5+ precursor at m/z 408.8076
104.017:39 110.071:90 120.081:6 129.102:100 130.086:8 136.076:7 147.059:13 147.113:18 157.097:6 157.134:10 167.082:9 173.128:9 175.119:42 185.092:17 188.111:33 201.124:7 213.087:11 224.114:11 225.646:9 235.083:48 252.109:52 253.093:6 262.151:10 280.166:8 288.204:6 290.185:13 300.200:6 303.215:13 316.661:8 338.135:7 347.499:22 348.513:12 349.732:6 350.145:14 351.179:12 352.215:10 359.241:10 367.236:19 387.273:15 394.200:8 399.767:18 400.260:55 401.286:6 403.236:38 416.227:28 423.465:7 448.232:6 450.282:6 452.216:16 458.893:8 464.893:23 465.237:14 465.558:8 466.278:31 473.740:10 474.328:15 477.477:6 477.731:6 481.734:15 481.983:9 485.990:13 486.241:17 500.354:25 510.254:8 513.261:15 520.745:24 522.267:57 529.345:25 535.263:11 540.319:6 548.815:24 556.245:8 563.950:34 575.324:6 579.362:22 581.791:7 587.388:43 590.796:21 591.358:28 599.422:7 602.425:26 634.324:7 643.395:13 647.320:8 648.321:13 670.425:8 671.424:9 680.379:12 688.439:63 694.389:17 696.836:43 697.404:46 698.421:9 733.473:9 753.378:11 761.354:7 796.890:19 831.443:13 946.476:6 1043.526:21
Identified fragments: [(110.071, "Imm-H"), (136.076, "Imm-Y"), (175.119, "y(1)"), (290.185, "y(4)^2+"), (303.215, "y(2)"), (348.513, "y(8)^3+"), (350.145, "int(PDH)"), (351.179, "b(3)"), (394.200, "y(9)^3+"), (416.227, "y(6)^2+"), (448.232, "b(4)"), (464.893, "y(11)^3+"), (466.278, "y(3)"), (473.740, "y(7)^2+"), (510.254, "int(PSLPD)"), (513.261, "y(8)-H2O^2+"), (522.267, "y(8)^2+"), (535.263, "b(5)"), (563.950, "y(14)^3+"), (579.362, "y(4)"), (581.791, "y(9)-H2O^2+"), (590.796, "y(9)^2+"), (647.320, "int(PSLPDH)"), (694.389, "y(5)"), (696.836, "y(11)^2+"), (753.378, "y(12)^2+"), (796.890, "y(13)^2+"), (831.443, "y(6)"), (946.476, "y(7)"), (1043.526, "y(8)")]
Match: VNHPSLPDHPDHDLYKR, firm
Modified residues: none
Molecular formula: C90H134N28O27
Calculated mass: 2038.9973 Da
Explained intensity: 34%
Protein match: O-acetylhomoserine/O-acetylserine sulfhydrylase (Amuc_2013, B2UP52)
Protein positions: 318-334
Protein's organism: Akkermansia muciniphila

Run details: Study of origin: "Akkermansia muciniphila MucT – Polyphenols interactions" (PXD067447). Source organism: Akkermansia muciniphila ATCC BAA-835. Recorded for this sample: strain: MucT (ATCC BAA-835); material: cells; medium: basal medium; treatment: vehicle control; time: 21 h. Digestion of the proteins employed trypsin. The mass spectrometer used was Orbitrap Exploris 480, with HCD as the fragmentation method.